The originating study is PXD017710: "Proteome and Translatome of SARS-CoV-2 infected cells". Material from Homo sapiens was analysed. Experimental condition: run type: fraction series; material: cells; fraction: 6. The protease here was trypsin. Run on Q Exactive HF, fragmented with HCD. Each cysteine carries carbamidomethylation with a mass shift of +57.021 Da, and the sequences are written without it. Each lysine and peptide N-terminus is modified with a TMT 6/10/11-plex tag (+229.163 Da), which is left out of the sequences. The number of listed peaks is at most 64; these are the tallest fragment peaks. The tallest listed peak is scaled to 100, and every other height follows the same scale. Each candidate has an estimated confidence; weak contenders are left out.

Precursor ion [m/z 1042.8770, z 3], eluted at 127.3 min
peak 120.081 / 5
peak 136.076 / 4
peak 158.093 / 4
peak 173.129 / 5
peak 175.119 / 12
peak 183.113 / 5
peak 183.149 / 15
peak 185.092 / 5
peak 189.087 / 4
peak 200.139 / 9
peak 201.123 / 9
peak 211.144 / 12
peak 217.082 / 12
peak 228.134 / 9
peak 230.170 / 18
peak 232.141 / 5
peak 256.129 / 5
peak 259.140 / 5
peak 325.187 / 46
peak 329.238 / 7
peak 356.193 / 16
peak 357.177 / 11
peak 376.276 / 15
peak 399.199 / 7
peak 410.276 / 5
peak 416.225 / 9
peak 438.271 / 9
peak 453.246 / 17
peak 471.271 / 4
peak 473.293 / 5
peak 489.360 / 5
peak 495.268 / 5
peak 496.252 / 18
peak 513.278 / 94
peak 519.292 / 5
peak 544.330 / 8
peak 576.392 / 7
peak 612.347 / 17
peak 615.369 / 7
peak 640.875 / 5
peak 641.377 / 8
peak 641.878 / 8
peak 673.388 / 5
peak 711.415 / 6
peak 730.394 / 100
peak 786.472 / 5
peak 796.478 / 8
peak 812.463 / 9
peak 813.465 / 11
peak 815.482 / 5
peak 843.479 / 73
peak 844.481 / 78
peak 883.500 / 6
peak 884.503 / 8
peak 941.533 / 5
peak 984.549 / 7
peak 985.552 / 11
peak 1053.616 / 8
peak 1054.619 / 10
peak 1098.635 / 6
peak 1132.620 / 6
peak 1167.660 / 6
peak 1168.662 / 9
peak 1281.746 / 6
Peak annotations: 376.28 y_1; 489.36 y_2; 576.39 y_3; 796.48 y_5; 673.39 b_4; 786.47 b_5; 1132.62 b_9; 941.53 y_6-H2O; 471.27 y_6-H2O(2+); 120.08 Imm-F; 136.08 Imm-Y; 230.17 whole tag
Potential peptides:
1. IGWSLTTSGMLLGEEEFSYGYSLK (confidence 0.90)
Molecular formula: C138[13C]8H222N28[15N]2O43S; Precursor error: +1.8 ppm; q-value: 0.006; Organism: Homo sapiens; Residues whose order the peaks leave open: I1-S4, T6-G9, M10-Y19, G20-Y21
Probable co-eluting peptide: VGSAADIPINISETDLSLLTATVVPPSGR/3 at m/z 1041.58, with 175.12 y_1; 232.14 y_2; 416.23 y_4; 473.29 b_3; 513.28 y_5; 544.33 b_4; 612.35 y_6; 615.37 b_5; 711.42 y_7; 730.39 b_6; 812.46 y_8; 843.48 b_7; 883.50 y_9; 984.55 y_10; 1053.62 b_9; 1167.66 b_10